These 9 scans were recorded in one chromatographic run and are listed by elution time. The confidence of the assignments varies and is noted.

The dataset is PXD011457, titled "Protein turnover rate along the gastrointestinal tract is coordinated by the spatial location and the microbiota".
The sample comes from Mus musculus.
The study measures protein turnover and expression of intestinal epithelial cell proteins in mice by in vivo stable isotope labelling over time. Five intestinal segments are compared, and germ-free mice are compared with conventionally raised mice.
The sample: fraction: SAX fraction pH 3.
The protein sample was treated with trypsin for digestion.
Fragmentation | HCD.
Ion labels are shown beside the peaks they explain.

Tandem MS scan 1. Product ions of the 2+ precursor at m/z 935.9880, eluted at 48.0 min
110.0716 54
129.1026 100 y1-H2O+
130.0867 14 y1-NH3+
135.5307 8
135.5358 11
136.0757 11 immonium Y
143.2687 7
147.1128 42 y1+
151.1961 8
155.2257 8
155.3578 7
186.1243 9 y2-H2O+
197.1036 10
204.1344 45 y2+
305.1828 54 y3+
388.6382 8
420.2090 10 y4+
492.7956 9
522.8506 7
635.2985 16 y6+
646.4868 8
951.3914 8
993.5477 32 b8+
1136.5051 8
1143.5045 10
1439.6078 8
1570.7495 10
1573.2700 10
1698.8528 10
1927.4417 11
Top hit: KLIGRYFDEISQDTGK picked at isotope +1 (good)
Share of listed intensity explained: 60%
Backbone bonds with an ion: 6 of 15
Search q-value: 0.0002
Organism: Mus musculus

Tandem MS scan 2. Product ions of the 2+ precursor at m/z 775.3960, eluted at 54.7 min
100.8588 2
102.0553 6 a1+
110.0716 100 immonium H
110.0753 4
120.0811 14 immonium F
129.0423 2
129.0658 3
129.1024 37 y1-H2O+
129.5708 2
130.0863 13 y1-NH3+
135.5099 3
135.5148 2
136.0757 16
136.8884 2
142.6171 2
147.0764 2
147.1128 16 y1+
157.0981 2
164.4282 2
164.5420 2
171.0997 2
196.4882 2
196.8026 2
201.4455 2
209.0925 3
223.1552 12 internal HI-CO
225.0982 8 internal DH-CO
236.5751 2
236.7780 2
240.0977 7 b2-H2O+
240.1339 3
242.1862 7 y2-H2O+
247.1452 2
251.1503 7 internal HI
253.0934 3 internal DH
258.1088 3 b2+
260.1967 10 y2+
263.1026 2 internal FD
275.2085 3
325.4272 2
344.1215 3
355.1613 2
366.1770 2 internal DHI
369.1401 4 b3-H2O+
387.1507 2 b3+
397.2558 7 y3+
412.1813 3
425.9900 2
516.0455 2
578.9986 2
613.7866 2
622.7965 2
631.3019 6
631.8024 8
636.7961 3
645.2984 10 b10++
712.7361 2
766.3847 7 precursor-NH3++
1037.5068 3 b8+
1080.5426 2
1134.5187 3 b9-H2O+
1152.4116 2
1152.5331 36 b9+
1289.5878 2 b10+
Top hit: EQEFRSIFDHIK picked at isotope +1 (firm)
Share of listed intensity explained: 75%
Backbone bonds with an ion: 6 of 11
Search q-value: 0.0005
Organism: Mus musculus

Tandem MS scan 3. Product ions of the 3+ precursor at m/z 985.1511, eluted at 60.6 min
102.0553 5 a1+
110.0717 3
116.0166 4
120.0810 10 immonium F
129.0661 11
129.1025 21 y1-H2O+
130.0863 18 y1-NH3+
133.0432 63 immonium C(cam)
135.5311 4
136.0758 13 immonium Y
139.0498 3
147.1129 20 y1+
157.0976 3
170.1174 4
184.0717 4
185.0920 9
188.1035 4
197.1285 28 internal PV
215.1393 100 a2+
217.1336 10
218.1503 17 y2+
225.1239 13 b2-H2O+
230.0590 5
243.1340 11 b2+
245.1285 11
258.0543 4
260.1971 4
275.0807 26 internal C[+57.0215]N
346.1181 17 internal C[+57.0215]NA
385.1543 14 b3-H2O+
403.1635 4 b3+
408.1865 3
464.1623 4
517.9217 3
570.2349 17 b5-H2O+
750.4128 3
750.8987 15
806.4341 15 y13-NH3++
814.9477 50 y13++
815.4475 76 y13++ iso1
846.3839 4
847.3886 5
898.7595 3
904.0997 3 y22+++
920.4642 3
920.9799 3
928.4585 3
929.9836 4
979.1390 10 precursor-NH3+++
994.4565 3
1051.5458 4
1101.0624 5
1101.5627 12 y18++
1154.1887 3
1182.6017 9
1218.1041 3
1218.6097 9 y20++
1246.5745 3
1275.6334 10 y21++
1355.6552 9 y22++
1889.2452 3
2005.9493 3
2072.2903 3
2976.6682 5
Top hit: EIC[+57.0215]NAYTELN[+0.9840]DPVRQRQLFEEQAK picked at isotope +1 (tentative) / EIC[+57.0215]NAYTELNDPVRQRQLFEEQ[+0.9840]AK picked at isotope +1 (speculative) / EIC[+57.0215]NAYTELNDPVRQRQLFEEQAK picked at isotope +2 (speculative) / EIC[+57.0215]NAYTELNDPVRQRQ[+0.9840]LFEEQAK picked at isotope +1 (speculative)
The 1 Da shift has two readings: isotope or deamidation.

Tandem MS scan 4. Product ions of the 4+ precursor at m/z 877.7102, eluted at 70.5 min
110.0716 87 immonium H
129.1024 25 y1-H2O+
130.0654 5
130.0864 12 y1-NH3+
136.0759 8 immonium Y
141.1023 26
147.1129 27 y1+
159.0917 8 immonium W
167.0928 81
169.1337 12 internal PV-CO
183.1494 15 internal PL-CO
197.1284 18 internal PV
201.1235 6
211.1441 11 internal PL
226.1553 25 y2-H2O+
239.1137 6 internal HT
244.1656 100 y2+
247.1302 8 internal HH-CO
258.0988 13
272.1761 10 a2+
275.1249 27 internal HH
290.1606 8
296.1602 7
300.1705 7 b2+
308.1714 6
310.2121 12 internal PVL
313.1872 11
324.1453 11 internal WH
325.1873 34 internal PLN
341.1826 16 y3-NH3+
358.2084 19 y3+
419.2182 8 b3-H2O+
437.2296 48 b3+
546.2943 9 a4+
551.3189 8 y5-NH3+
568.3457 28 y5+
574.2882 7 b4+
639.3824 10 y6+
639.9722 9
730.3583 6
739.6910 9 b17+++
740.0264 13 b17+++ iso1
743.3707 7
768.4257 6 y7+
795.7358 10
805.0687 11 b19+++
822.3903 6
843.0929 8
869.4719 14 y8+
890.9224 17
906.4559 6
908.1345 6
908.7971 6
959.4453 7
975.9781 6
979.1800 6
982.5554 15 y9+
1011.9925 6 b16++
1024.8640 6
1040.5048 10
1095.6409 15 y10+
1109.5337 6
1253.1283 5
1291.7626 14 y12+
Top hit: IWHHTFYNELRVAPEEH[+57.0215]PVLLTEAPLNPK (speculative) / IWHHTFYNE[+57.0215]LRVAPEEHPVLLTEAPLNPK (speculative) / IWHHTFYNELRVAPE[+57.0215]EHPVLLTEAPLNPK (speculative) / IWHH[+57.0215]TFYNELRVAPEEHPVLLTEAPLNPK (speculative)
Positional isomers that this scan does not fully resolve.

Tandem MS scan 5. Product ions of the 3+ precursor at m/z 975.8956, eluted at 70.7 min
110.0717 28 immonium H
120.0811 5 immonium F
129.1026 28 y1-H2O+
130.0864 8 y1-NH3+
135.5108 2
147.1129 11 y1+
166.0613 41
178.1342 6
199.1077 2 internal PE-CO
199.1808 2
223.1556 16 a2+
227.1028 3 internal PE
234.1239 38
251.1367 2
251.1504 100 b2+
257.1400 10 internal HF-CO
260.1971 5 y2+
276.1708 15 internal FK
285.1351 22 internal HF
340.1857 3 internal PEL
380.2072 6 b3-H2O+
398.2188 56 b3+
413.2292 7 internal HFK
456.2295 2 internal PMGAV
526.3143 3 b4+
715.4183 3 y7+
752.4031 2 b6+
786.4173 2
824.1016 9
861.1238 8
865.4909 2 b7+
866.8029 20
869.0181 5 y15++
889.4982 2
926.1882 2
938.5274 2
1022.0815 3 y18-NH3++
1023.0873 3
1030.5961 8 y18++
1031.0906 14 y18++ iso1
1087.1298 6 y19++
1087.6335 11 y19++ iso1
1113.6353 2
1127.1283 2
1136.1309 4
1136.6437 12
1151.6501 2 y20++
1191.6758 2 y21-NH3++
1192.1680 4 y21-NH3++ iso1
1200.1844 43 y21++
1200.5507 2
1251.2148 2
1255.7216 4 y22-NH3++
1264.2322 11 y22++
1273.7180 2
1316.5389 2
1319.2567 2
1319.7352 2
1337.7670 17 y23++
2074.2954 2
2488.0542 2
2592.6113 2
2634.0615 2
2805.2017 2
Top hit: IHFKPELPPERNQLIQRLPMGAVIK picked at isotope +1 (good)
Share of listed intensity explained: 73%
Backbone bonds with an ion: 10 of 24
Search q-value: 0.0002
Organism: Mus musculus

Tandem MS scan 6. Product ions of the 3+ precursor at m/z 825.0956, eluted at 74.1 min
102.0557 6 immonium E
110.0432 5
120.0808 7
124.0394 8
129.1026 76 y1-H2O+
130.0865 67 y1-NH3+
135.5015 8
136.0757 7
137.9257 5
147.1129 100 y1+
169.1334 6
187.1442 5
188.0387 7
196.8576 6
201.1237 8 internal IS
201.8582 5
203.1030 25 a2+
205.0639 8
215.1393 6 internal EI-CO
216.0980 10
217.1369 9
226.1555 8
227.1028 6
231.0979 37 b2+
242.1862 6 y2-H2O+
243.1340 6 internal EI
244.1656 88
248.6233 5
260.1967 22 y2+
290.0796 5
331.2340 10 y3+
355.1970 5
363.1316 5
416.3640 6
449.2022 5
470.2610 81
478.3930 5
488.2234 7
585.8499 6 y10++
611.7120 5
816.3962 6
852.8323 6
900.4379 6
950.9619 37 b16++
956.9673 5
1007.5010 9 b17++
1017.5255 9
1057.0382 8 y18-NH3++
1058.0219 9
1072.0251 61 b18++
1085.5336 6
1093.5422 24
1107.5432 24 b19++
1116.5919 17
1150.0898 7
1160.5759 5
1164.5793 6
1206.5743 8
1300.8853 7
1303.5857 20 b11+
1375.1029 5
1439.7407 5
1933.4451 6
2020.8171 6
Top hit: TEISEMNRNIN[+0.9840]RLQAEIEALK (fair) / TEISEMN[+0.9840]RNINRLQAEIEALK (speculative) / TEISEMNRN[+0.9840]INRLQAEIEALK (speculative)
Positional isomers that this scan does not fully resolve.
Organism: Mus musculus

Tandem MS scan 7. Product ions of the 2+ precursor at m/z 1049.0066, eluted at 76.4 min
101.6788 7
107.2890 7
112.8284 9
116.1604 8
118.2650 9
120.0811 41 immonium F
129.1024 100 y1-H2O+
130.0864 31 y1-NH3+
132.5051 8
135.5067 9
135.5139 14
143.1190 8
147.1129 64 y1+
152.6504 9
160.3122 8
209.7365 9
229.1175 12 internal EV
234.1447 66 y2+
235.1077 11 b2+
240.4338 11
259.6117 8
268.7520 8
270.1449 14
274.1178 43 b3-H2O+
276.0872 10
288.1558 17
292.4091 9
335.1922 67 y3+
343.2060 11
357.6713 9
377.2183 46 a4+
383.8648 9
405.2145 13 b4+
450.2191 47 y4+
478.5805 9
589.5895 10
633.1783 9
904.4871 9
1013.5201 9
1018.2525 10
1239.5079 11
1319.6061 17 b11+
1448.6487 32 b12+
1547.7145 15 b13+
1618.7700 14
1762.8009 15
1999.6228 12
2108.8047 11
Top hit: FSGIVYSRMYDEVVDTSK picked at isotope +1 (firm)
Share of listed intensity explained: 65%
Backbone bonds with an ion: 9 of 17
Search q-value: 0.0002
Organism: Mus musculus

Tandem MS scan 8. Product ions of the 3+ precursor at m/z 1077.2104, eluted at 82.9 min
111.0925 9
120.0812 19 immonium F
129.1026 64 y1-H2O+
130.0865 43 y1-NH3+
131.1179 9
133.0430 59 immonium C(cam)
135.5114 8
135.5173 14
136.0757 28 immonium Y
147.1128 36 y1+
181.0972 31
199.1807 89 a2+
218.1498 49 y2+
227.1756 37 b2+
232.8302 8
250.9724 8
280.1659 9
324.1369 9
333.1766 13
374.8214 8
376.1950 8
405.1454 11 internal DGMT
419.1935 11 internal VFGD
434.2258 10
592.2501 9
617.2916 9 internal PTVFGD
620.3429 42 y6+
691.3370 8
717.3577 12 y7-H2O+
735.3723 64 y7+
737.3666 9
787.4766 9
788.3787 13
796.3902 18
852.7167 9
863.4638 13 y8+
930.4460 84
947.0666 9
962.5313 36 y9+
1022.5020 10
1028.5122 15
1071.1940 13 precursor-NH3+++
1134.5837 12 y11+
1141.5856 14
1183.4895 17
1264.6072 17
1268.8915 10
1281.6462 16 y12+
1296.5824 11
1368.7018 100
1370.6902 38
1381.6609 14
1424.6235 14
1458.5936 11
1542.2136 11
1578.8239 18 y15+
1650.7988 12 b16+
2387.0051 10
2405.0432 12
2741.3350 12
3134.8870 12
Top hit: LLC[+57.0215]GGGAAADRGYFIQPTVFGDVKDGMTIAK picked at isotope +1 (good)
Share of listed intensity explained: 52%
Backbone bonds with an ion: 10 of 30
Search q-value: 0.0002
Organism: Mus musculus

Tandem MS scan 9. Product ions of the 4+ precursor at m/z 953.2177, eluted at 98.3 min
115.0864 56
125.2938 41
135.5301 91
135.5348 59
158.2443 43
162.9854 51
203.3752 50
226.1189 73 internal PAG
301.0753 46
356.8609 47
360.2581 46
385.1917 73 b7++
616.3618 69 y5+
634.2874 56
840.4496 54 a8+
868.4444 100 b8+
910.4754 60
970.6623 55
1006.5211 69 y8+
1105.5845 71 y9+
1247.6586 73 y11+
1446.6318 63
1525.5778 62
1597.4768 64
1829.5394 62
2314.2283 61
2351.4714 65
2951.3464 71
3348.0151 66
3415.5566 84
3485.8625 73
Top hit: QRC[+57.0215]PAGVVPAC[+57.0215]HNSEDTVTISGPQAAVNEFVEQLK picked at isotope +1 (tentative)